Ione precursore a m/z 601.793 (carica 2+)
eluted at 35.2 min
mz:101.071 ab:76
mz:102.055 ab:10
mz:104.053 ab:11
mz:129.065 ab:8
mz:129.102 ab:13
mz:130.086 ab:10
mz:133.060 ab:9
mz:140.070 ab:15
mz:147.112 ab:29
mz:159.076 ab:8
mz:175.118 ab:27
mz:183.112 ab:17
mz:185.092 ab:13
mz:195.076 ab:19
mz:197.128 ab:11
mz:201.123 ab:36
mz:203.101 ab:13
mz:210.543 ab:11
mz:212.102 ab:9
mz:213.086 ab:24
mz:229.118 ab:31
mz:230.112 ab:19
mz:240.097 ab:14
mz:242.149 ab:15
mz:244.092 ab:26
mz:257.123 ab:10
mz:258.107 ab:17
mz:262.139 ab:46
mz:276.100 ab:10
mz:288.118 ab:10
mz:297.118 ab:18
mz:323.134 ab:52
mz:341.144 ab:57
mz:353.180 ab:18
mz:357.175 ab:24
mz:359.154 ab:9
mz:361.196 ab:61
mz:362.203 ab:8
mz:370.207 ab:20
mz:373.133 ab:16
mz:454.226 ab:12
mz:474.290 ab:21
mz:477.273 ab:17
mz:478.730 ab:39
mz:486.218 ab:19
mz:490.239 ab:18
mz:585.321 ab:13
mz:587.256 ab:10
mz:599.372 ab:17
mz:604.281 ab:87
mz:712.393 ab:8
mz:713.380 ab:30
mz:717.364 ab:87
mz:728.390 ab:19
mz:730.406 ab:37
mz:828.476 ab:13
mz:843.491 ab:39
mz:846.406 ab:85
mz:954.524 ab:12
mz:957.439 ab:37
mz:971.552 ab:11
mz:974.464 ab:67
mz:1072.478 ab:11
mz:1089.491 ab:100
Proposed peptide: IDQEINEWR [99%]
Mods: none
Calculated monoisotopic mass: 1201.5728 Da
Share of listed intensity explained: 55%
Bond coverage: 8 of 8
Source protein: Myosin heavy chain, striated muscle-like isoform X1 (LOC116299520, A0A6P8IE54)
Location: 1439-1447
Neutral mass: 1201.571 Da
Stretches of unproven order: none
Peak annotations: y1 175.12, y2 361.20, y3 490.24, y4 604.28, y5 717.36, y6 846.41, y7 974.46, y8 1089.49, b2 229.12, b3 357.18, b4 486.22, y4-NH3 587.26, y7-NH3 957.44, y7-H2O^2 478.73, a2 201.12, internal QE-CO 230.11, internal QE-H2O 240.10, internal DQ 244.09, internal QE 258.11, internal DQE 373.13, imm(Q) 101.07, imm(E) 102.06

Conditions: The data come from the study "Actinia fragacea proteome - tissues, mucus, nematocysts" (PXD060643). In terms of species, the sample is from Actinia fragacea. Sample details: extract: SDT buffer protein extract, trypsin digest. Enzyme used for proteolysis: trypsin. Fragmentation by HCD; spectra measured on Q Exactive HF.